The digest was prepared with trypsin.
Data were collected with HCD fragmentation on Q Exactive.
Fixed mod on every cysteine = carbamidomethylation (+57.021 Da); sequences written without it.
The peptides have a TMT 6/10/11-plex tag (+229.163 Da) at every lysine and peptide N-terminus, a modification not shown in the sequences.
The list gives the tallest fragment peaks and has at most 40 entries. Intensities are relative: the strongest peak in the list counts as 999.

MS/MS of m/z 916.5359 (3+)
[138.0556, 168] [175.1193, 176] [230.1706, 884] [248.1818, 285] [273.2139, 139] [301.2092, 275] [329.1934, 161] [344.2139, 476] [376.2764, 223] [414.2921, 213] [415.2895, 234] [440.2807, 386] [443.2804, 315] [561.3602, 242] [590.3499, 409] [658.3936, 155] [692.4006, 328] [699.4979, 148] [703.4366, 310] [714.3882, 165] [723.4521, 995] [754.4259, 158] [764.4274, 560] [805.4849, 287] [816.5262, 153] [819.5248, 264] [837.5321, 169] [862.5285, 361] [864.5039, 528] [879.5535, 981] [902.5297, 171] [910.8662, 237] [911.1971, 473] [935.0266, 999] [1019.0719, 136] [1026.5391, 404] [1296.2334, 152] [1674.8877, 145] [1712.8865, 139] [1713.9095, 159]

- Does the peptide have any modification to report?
  No, none to report.

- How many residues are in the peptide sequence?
  Its length is 23 residues.

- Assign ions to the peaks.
  y1 +R = 175.1193, y3 +PG = 329.1934, y8 = 879.5535, y8^2 = 440.2807, b1 +N = 344.2139, b2 +V = 443.2804, b3 +F = 590.3499, b4 +I = 703.4366, b5 +I = 816.5262, b10^2 = 658.3936, b12^2 +PD = 764.4274, b15^2 +IID = 935.0266, b17^2 +PA = 1019.0719, y8-NH3 = 862.5285, a2 = 415.2895, p-NH3^3 = 910.8662, whole tag = 230.1706, p-NH3^3 isotope = 911.1971

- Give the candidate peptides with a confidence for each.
  * NVFIIGATNRPDIIDPAILRPGR	0.99

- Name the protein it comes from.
  Transitional endoplasmic reticulum ATPase (VCP, P55072), residues 616 to 638.

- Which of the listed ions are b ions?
  b1, b2, b3, b4, b5, b10, b12, b15 and b17.

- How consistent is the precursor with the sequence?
  The computed m/z is 916.5342; the error is therefore +1.8 ppm.

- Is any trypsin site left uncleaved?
  Zero missed sites.